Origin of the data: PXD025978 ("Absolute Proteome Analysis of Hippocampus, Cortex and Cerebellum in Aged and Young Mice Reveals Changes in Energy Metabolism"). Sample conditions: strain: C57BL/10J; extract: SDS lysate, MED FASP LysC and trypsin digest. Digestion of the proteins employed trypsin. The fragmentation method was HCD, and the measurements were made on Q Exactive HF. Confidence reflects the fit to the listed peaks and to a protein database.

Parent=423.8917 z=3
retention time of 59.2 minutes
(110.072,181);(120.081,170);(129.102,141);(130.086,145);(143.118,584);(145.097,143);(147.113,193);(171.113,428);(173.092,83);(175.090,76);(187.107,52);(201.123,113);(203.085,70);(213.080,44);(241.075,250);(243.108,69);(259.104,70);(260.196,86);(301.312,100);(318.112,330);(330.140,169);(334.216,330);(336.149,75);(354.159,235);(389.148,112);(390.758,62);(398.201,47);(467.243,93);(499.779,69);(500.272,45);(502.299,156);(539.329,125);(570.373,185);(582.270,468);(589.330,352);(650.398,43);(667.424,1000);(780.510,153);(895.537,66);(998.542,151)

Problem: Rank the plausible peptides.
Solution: HCILDVSGNAIK
Estimated confidence: confident

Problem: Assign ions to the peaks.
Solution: 110.072 [immonium H] | 129.102 [y(1)-H2O] | 130.086 [y(1)-NH3] | 147.113 [y(1)] | 213.080 [a(2)] | 241.075 [b(2)] | 243.108 [internal GNA] | 259.104 [internal SGN] | 260.196 [y(2)] | 330.140 [internal SGNA] | 336.149 [b(3)-H2O] | 354.159 [b(3)] | 467.243 [b(4)] | 502.299 [y(5)] | 582.270 [b(5)] | 589.330 [y(6)]
Apparently also in the isolation window: VAVCDIPPRGLK (3+), giving 171.113 [b(2)] | 570.373 [y(5)] | 667.424 [y(6)] | 780.510 [y(7)] | 895.537 [y(8)] | 998.542 [y(9)]